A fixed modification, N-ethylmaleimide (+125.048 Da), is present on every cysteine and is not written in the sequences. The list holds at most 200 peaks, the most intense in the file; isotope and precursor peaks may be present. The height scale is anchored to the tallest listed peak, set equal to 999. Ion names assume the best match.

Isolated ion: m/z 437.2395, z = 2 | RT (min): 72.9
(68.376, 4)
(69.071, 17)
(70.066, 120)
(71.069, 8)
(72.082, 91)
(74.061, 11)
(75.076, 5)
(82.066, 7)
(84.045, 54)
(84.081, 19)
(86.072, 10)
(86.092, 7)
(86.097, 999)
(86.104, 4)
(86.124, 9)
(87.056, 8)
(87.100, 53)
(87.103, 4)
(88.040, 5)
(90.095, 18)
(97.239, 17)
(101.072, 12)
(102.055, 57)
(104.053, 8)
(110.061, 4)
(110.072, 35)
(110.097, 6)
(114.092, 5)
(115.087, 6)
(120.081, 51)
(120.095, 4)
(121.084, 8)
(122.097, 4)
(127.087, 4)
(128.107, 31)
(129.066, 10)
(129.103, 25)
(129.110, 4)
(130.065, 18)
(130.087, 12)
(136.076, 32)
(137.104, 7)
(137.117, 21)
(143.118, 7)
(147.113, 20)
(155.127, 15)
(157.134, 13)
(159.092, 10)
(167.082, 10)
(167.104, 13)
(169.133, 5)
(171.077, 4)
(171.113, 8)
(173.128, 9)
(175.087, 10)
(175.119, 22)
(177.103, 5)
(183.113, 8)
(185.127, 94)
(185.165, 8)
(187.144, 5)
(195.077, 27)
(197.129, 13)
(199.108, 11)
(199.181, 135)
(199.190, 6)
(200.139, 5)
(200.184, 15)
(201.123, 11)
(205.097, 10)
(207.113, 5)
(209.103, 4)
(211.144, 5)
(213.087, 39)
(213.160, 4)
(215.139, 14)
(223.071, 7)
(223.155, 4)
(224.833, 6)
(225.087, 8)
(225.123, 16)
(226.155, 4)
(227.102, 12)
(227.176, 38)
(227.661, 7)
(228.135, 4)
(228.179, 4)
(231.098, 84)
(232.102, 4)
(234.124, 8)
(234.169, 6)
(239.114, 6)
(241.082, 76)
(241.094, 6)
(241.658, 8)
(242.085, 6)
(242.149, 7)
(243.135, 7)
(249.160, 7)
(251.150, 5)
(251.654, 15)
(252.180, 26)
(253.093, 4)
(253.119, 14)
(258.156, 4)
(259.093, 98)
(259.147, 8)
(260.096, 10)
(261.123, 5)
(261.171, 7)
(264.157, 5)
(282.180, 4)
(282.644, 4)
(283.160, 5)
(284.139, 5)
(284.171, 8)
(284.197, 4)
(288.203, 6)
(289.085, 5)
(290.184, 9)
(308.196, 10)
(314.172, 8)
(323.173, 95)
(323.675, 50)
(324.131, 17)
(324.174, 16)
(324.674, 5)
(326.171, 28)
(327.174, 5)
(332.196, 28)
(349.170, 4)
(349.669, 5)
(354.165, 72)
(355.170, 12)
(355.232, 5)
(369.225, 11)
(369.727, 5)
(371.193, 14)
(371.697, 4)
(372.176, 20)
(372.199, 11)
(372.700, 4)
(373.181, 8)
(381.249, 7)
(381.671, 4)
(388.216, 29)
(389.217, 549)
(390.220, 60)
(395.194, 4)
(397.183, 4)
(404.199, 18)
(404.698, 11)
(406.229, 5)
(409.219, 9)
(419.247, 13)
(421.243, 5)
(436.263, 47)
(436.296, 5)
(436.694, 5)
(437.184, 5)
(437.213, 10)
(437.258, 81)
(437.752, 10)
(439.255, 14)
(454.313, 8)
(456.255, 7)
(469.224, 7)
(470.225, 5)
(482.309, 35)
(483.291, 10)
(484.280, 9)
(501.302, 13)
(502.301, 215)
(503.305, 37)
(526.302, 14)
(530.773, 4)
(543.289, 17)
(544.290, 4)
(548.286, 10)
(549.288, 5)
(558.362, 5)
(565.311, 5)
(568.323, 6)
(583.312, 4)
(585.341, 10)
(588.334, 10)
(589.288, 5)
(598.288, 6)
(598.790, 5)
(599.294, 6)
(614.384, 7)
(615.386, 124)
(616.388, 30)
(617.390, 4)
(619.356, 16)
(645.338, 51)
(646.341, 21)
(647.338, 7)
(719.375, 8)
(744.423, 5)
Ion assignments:
mz,ion
185.127,y1 +R(+10.01)
332.196,y2 +F
389.217,y3 +G
502.301,y4 +I
251.654,y4(2+)
615.386,y5 +L
308.196,y5(2+)
744.423,y6 +E
259.093,b2 +EE
372.176,b3 +L
241.082,b2-H2O
354.165,b3-H2O
102.055,a1
231.098,a2
143.118,int(IG-CO)
171.113,int(IG)
177.103,int(GF-CO)
199.181,int(LI-CO)
205.097,int(GF)
215.139,int(EL-CO)
225.123,int(EL-H2O)
227.176,int(LI)
243.135,int(EL)
284.197,int(LIG)
84.045,immonium E-H2O
86.097,immonium L/I
120.081,immonium F
121.084,immonium F iso1
200.184,int(LI-CO) iso1
228.179,int(LI) iso1
232.102,a2 iso1
242.085,b2-H2O iso1
260.096,b2 iso1
355.170,b3-H2O iso1
373.181,b3 iso1
390.220,y3 iso1
503.305,y4 iso1
616.388,y5 iso1
617.390,y5 iso2
Top candidate: EELIGFR(+10.01) (prob. 0.98)
Modifications: a heavy SILAC label on R7 | Error: +1.5 ppm | Stretches of unproven order: none

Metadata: Species of origin: Drosophila melanogaster. Proteins were cut into peptides with trypsin. The instrument in this experiment was Q Exactive Plus; ions were fragmented by HCD.